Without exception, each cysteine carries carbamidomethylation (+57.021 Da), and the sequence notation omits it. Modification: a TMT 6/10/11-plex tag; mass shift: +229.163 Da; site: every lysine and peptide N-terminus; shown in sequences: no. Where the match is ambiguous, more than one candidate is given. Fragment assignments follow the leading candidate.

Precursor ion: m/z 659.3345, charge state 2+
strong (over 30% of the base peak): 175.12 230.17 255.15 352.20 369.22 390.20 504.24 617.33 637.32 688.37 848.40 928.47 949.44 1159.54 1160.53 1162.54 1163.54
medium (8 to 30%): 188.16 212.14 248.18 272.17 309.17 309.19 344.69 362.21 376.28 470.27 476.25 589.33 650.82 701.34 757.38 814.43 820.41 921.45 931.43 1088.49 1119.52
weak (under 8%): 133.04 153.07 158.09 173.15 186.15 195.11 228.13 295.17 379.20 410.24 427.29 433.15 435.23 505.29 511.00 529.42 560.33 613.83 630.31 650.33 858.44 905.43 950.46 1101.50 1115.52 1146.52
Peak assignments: 175.12: y1 | 272.17: y2 | 369.22: y3 | 470.27: y4 | 630.31: y5 | 701.34: y6 | 814.43: y7 | 928.47: y8 | 390.20: b1 | 504.24: b2 | 617.33: b3 | 688.37: b4 | 848.40: b5 | 949.44: b6 | 158.09: y1-NH3 | 255.15: y2-NH3 | 352.20: y3-NH3 | 931.43: b6-H2O | 362.21: a1 | 476.25: a2 | 589.33: a3 | 921.45: a6 | 650.33: precursor-H2O^2+ | 650.82: precursor-NH3^2+ | 195.11: internal-PP | 228.13: internal-NL | 133.04: immonium C(cam) | 230.17: tag ion
Peptide matches:
1. CNLACTPPR: 99%
Modifications: only the fixed ones
Molecular formula: C51[13C]4H93N16[15N]O16S2
Calculated mass: 1316.6532 Da
Matched intensity: 59%
Bonds covered: 8 of 8
Protein: Large proline-rich protein BAG6 (BAG6, P46379)
Residues: 345-353
Taxon: Homo sapiens
Neutral mass: 1316.654 Da
Stretches of unproven order: none

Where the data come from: The sample originates from Homo sapiens. Experimental condition: material: lung tissue; clinical group: never-smoker lung adenocarcinoma without EGFR or ALK alteration; extract: tryptic peptides, high-pH reversed-phase fraction, global proteome; fraction: 12. Digestion: trypsin. The fragmentation method was HCD, and the measurements were made on Q Exactive.